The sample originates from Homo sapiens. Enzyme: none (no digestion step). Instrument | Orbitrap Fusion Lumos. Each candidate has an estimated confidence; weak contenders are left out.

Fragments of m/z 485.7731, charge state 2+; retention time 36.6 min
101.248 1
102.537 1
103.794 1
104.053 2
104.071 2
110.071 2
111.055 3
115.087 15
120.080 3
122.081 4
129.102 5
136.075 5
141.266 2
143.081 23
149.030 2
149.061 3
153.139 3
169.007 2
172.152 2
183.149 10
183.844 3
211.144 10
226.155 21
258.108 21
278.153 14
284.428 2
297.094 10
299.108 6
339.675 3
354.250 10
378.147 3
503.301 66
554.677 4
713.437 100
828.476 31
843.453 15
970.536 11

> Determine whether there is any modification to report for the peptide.
No, none.

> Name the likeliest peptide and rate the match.
* AADPLPKKM: high

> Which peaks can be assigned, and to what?
104.053 -> immonium M, 115.087 -> a2, 143.081 -> b2, 183.149 -> int(PL-CO), 211.144 -> int(PL), 226.155 -> int(PK), 258.108 -> b3, 278.153 -> y2, 354.250 -> int(PKK), 503.301 -> y4, 713.437 -> y6, 970.536 -> p

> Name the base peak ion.
The signal at m/z 713.437 corresponds to y6, namely the last 6 residues (PLPKKM), charge 1+.

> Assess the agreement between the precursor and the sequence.
With a calculated m/z of 485.7731, the error comes to -0.1 ppm.